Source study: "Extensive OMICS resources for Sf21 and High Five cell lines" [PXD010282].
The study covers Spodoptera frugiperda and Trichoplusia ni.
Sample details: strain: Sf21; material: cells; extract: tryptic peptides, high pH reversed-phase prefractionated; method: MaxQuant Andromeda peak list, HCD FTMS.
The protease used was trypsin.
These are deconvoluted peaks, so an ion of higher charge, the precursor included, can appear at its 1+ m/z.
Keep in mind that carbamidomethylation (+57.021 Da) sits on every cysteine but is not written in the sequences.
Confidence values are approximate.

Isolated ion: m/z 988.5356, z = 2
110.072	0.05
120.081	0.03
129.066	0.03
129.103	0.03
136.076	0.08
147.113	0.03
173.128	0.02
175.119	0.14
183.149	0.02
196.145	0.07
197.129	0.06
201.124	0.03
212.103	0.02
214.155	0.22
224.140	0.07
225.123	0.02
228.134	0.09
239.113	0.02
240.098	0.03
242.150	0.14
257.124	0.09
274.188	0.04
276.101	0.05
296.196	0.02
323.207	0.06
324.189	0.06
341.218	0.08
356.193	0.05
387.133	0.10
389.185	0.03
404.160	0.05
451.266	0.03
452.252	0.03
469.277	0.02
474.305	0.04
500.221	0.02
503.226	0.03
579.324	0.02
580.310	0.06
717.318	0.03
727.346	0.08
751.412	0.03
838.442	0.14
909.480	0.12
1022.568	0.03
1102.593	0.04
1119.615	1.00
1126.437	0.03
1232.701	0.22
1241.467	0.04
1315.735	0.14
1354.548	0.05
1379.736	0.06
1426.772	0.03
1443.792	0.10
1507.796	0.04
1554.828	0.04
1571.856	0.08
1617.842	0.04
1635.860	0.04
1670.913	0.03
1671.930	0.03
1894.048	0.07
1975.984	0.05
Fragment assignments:
m/z 175.119: y1
m/z 274.188: y2
m/z 474.305: y4
m/z 751.412: y6
m/z 838.442: y7
m/z 909.480: y8
m/z 1022.568: y9
m/z 1119.615: y10
m/z 1232.701: y11
m/z 1379.736: y12
m/z 1507.796: y13
m/z 1635.860: y14
m/z 242.150: b2
m/z 341.218: b3
m/z 469.277: b4
m/z 1102.593: y10-NH3
m/z 1315.735: y12-CH4SO
m/z 1443.792: y13-CH4SO
m/z 1571.856: y14-CH4SO
m/z 1617.842: y14-H2O
m/z 224.140: b2-H2O
m/z 225.123: b2-NH3
m/z 323.207: b3-H2O
m/z 324.189: b3-NH3
m/z 451.266: b4-H2O
m/z 452.252: b4-NH3
m/z 579.324: b5-H2O
m/z 580.310: b5-NH3
m/z 727.346: b6-NH3
m/z 214.155: a2
m/z 173.128: internal-SI-CO
m/z 201.124: internal-SI
m/z 228.134: internal-VQ
m/z 257.124: internal-QQ
m/z 276.101: internal-QM(ox)
m/z 356.193: internal-VQQ
m/z 389.185: internal-QM(ox)L
m/z 404.160: internal-QQM(ox)
m/z 503.226: internal-VQQM(ox)
m/z 136.076: imm. Y
Top candidate: QIVQQM(ox)LPLASNYSIVR (prob. 99%)
Mods: oxidation on M6; Molecular formula: C87H146N24O26S; Calculated mass: 1975.0561 Da; Precursor mass error: +0.3 ppm; Explained intensity: 80%; Backbone bonds with an ion: 13 of 16; Observed mass: 1975.057 Da; Order taken from the database: Q1-I2, N12-Y13, S14-I15